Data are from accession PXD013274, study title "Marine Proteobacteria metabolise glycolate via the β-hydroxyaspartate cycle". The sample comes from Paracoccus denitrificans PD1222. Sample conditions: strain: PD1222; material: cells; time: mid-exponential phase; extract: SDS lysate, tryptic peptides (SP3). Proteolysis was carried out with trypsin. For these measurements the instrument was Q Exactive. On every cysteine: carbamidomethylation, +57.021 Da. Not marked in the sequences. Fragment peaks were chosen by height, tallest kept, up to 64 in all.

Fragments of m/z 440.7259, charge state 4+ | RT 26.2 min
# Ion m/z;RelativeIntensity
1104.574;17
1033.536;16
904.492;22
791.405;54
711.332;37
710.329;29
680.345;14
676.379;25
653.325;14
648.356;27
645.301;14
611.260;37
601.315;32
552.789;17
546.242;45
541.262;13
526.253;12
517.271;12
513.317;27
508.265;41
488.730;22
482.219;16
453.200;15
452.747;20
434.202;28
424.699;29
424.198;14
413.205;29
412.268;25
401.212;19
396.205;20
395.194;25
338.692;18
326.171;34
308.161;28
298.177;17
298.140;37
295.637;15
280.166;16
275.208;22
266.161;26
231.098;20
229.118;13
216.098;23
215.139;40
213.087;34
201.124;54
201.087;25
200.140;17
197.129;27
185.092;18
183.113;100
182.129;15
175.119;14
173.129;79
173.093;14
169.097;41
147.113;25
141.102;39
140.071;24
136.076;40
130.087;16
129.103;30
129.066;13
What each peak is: 129.103 (y1-H2O); 130.087 (y1-NH3); 136.076 (imm Y); 147.113 (y1); 213.087 (b2-H2O); 231.098 (b2); 275.208 (y2); 298.140 (internal PAE); 326.171 (b3-H2O); 338.692 (y5++); 396.205 (y6++); 401.212 (y10+++); 412.268 (y3); 413.205 (b4-H2O); 452.747 (y7++); 508.265 (y8-H2O++); 513.317 (y4); 517.271 (y8++); 526.253 (internal PAEID); 541.262 (b5-H2O); 552.789 (y9++); 601.315 (y10++); 676.379 (y5); 710.329 (b7-NH3); 791.405 (y6); 904.492 (y7); 1033.536 (y8); 1104.574 (y9)
Peptide call: ETISQPAEIDYTHKK
Probability correct: 0.99
Alternative assignments: none
Modified residues: none; Formula: C77H122N20O27; Explained intensity: 42%; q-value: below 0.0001; Source protein: Elongation factor G (fusA, A1B023); Position in protein: 500-514; Protein's organism: Paracoccus denitrificans; Observed mass: 1758.874 Da; Order taken from the database: E1-T2, I3-Q5